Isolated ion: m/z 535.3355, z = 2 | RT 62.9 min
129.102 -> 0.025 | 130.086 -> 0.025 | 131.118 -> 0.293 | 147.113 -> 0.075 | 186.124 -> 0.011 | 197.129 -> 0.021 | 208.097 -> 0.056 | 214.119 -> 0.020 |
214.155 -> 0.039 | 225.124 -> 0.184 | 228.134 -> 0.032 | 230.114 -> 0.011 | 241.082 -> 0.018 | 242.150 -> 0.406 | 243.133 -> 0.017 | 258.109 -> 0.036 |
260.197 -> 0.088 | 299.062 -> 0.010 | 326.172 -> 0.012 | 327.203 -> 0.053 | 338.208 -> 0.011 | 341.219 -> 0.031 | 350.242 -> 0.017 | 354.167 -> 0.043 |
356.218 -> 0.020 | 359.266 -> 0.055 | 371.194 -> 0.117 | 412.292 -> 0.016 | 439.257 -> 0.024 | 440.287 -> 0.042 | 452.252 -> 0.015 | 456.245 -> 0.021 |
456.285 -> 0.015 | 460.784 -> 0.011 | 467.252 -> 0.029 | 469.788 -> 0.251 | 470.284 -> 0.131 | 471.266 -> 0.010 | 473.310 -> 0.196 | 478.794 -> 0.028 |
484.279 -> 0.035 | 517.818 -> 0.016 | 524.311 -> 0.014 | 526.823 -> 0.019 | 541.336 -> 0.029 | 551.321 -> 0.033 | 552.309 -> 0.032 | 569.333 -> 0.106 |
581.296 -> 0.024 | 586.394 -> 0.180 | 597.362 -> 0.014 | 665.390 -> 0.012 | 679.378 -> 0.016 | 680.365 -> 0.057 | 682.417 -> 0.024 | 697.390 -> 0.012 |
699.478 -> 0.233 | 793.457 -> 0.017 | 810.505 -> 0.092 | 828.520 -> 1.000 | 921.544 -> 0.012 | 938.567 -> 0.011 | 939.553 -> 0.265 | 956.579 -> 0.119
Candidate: LQELINVLK
Confidence: confident, 99%
Mods: none
Formula: C49H88N12O14
Theoretical neutral mass: 1068.6543 Da
Precursor error: +2.0 ppm
Bonds covered: 8 of 8
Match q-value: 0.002
Protein's organism: Homo sapiens
Termini: one end was not made by the enzyme
Fragment matches:
129.102,y1-H2O+
130.086,y1-NH3+
147.113,y1+
186.124,int(NV-CO)
214.119,int(NV)
214.155,a2+
225.124,b2-NH3+
228.134,int(IN)
230.114,int(QE-CO)
242.150,b2+
243.133,int(EL)
258.109,int(QE)
260.197,y2+
327.203,int(INV)
338.208,int(ELI-H2O)
341.219,int(LIN)
350.242,y6++
354.167,b3-NH3+
356.218,int(ELI)
359.266,y3+
371.194,b3+
440.287,int(LINV)
456.285,y4-NH3+
467.252,b4-NH3+
469.788,y8-H2O++
470.284,y8-NH3++
473.310,y4+
478.794,y8++
484.279,b4+
526.823,precursor-NH3++
586.394,y5+
597.362,b5+
699.478,y6+
810.505,y7-H2O+
828.520,y7+
938.567,y8-H2O+
939.553,y8-NH3+
956.579,y8+

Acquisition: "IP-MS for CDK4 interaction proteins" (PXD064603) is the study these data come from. Species of origin: Homo sapiens. Sample details: strain: HEK-293T; material: cells; genotype: Flag-CDK4 overexpression; treatment: anti-Flag immunoprecipitation; time: 48 h after transfection; extract: Flag M2-agarose pull-down, SDS-PAGE. The proteins had been digested by trypsin. Instrument: Orbitrap Fusion Lumos (fragmentation by HCD).